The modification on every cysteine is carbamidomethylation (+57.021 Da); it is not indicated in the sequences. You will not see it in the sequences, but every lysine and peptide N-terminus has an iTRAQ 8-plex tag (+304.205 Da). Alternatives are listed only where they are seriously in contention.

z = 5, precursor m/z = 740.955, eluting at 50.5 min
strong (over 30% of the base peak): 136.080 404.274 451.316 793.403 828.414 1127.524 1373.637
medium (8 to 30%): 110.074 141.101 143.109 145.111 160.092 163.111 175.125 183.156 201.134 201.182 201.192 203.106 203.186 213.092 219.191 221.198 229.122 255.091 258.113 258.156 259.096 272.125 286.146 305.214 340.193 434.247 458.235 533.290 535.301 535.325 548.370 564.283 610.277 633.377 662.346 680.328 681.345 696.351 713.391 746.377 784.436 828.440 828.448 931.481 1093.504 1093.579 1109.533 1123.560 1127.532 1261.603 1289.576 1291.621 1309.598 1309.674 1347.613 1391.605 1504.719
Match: RHDDSPDYTIFVGDLAADVTDYHLQETFR (0.90)
Mods: only the fixed ones
Molecular formula: C157[13C]7H242N43[15N]O54
Calculated mass: 3699.7748 Da
Intensity explained: 27%
Organism: Arachis hypogaea
Stretches of unproven order: R1-D3, P6-D7, Y8-I10, F11-V19, T20-H23, Q25-E26, T27-R29
Peak assignments:
458.235	b5++
680.328	y5+
713.391	b3+
793.403	y6+
828.414	b4+
1093.504	b26+++
1109.533	b7-H2O+
1127.532	b7+
1291.621	y10-H2O+
1309.598	y10+
1373.637	b9-H2O+
1504.719	b10+

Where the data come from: Species of origin: Arachis hypogaea. The sample: run type: fraction series; material: shell; extract: high-pH reversed-phase peptide fraction; itraq channels: mixed treatment conditions. Digest: trypsin. The experiment used TripleTOF 5600 as its mass spectrometer.